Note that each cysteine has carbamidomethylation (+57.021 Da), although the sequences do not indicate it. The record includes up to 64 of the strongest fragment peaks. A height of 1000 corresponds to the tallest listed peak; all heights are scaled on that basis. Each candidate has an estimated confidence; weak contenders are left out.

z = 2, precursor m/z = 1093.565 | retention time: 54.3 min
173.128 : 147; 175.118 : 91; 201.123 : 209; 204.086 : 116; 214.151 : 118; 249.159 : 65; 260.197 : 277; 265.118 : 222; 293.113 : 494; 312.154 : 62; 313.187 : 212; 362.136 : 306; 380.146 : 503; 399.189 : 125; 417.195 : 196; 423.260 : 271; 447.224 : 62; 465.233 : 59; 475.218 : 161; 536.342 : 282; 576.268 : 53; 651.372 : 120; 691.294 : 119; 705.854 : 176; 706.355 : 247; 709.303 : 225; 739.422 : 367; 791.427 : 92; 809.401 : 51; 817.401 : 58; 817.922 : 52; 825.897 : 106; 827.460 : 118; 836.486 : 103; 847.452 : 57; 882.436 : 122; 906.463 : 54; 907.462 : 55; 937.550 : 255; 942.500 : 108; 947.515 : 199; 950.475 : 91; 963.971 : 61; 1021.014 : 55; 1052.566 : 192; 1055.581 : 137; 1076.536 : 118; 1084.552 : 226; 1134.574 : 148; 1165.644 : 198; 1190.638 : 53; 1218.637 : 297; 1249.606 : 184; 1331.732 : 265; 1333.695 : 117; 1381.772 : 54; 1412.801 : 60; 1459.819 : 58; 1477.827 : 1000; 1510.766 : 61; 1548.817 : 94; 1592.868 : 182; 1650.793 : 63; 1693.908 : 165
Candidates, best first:
- YESLTDPSKLDTGKDLYIK 99%
Chemical formula: C98H156N22O34
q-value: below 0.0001
Observed mass: 2185.115 Da
Peaks accounted for:
260.197,y2
423.260,y3
536.342,y4
651.372,y5
836.486,y7
937.550,y8
1052.566,y9
1165.644,y10
1477.827,y13
739.422,y13++
1592.868,y14
1693.908,y15
847.452,y15++
947.515,y17++
293.113,b2
380.146,b3
709.303,b6
1134.574,b10
1249.606,b11
1650.793,b15
825.897,b15++
882.436,b16++
963.971,b17++
1459.819,y13-H2O
362.136,b3-H2O
475.218,b4-H2O
576.268,b5-H2O
691.294,b6-H2O
265.118,a2
1084.552,precursor-H2O++
173.128,int(SL-CO)
201.123,int(SL)
313.187,int(PSK)

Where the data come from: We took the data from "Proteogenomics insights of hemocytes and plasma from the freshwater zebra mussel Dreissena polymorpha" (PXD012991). Sample: Dreissena polymorpha. The enzyme used for digestion was trypsin. Instrument for these spectra: Q Exactive.